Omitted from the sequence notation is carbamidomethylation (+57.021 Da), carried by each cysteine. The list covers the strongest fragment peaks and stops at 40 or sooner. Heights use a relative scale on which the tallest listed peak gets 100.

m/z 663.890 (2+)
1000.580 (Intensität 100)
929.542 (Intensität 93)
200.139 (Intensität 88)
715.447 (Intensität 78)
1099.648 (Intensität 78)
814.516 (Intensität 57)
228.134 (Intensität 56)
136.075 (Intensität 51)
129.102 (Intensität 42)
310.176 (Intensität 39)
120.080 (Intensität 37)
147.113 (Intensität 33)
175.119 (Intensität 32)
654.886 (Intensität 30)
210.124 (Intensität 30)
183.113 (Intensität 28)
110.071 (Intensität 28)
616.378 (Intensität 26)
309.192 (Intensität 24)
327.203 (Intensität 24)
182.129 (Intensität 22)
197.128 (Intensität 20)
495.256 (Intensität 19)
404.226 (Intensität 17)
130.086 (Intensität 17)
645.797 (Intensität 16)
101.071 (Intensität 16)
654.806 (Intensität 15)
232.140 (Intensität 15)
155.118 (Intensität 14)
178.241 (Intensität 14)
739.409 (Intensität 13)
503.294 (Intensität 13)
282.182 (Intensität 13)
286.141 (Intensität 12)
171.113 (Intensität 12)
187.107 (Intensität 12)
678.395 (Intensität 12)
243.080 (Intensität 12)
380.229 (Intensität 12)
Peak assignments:
175.119,y1+
232.140,y2+
404.226,y4+
503.294,y5+
616.378,y6+
715.447,y7+
814.516,y8+
929.542,y9+
1000.580,y10+
1099.648,y11+
228.134,b2+
327.203,b3+
210.124,b2-H2O+
309.192,b3-H2O+
310.176,b3-NH3+
380.229,b4-H2O+
495.256,b5-H2O+
101.071,a1+
200.139,a2+
654.886,precursor-H2O++
171.113,int VA
286.141,int VAD
Peptide candidates:
1. QVVADVVLVATGR, 99%
Share of listed intensity explained: 69%
Backbone bonds with an ion: 10 of 12
Neutral mass: 1325.765 Da
Order not fixed by the main ion series: Q1-V2, A10-T11

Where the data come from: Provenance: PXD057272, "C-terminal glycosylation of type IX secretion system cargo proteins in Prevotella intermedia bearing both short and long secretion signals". This sample is of Prevotella intermedia ATCC 25611 = DSM 20706 origin. Recorded for this sample: strain: ATCC 25611; medium: brain-heart infusion and tryptic soy broth with hemin, vitamin K and cysteine; time: 24 h growth. Protein digestion was performed with trypsin. Spectrometer: Orbitrap Fusion Lumos.